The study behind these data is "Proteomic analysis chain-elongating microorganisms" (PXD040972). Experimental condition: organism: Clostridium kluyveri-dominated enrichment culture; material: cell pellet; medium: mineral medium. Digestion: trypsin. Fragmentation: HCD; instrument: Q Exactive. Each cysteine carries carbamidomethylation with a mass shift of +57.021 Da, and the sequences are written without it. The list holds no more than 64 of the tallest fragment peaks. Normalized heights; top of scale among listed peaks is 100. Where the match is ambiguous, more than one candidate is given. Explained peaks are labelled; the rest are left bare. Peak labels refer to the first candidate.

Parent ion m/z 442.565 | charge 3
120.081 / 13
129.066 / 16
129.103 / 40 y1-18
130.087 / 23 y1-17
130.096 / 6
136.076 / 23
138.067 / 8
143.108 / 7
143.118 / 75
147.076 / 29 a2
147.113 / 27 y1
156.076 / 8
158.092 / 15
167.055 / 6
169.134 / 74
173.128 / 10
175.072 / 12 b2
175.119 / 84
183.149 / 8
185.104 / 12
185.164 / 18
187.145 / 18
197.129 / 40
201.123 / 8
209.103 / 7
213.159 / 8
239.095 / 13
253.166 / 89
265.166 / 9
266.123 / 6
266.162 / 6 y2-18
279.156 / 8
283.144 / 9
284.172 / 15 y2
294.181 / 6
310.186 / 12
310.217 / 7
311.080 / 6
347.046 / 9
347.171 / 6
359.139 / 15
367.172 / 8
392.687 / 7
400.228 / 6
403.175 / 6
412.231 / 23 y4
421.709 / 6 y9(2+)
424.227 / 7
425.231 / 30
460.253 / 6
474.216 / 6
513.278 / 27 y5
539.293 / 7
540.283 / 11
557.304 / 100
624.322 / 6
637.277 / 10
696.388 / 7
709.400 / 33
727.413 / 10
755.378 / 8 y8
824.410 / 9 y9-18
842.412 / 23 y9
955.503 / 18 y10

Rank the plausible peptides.
#1 SSPVLSGGQTGAHK (very high, 99%)